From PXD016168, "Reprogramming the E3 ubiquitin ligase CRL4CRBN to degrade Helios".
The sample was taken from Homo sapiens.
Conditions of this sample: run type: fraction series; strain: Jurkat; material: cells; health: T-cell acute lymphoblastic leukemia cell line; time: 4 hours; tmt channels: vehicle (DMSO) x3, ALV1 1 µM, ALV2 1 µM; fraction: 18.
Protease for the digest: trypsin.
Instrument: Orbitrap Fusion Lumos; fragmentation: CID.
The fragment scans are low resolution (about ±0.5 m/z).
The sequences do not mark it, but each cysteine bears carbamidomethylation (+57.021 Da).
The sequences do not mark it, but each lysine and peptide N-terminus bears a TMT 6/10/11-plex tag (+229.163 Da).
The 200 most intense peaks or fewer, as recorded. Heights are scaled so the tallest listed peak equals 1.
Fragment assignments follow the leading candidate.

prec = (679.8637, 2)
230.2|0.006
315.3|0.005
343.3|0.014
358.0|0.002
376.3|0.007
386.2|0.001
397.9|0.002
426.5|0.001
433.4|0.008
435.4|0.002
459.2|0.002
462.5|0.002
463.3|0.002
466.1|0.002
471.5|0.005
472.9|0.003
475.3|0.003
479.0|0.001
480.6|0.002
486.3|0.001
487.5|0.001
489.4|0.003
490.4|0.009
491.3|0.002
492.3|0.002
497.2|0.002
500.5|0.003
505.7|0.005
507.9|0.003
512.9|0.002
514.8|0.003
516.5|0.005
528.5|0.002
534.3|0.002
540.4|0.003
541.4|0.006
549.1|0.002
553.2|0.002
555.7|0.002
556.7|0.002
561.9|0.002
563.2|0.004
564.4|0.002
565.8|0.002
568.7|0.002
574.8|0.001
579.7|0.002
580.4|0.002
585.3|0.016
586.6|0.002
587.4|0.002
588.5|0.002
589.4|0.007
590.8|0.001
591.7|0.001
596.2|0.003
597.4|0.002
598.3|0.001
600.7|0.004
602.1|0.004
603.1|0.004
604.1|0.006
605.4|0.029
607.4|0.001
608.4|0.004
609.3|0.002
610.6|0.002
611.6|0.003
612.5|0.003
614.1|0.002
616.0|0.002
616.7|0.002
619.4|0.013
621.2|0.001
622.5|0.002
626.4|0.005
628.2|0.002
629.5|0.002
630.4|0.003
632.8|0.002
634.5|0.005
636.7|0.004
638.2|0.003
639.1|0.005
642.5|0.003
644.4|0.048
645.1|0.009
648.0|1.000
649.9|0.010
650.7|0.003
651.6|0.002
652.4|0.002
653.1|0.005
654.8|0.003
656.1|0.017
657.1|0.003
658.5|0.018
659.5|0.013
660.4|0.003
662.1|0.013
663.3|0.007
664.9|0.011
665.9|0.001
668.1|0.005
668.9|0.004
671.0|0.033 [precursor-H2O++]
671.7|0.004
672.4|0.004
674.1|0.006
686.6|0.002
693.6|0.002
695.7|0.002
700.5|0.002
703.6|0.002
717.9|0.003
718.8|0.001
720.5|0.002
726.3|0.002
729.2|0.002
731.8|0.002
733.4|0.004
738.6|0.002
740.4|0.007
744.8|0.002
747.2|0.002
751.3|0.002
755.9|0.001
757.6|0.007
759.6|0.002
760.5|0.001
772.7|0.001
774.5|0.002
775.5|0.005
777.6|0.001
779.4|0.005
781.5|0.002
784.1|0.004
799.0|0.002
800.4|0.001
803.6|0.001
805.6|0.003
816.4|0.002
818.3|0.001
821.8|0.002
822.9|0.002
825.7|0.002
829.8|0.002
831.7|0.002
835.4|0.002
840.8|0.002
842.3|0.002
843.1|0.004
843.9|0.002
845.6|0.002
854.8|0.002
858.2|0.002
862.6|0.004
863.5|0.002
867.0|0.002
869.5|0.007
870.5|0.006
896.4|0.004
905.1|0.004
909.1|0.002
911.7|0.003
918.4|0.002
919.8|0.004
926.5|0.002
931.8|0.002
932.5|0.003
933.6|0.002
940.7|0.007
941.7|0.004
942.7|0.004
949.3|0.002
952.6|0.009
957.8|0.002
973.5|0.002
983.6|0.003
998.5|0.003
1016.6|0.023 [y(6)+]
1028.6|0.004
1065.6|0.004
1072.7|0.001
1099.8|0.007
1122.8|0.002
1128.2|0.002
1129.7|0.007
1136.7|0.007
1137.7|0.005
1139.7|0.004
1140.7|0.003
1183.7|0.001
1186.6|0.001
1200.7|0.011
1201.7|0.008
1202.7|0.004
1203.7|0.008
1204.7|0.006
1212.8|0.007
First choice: LFECM[+15.9949]GK
Est. probability: 90%
Alternatives: n/a
PTMs: oxidation on M5; Precursor mass error: -0.8 ppm; Share of listed intensity explained: 3%; Protein's organism: Homo sapiens; Residues the ladder does not order: F2-K7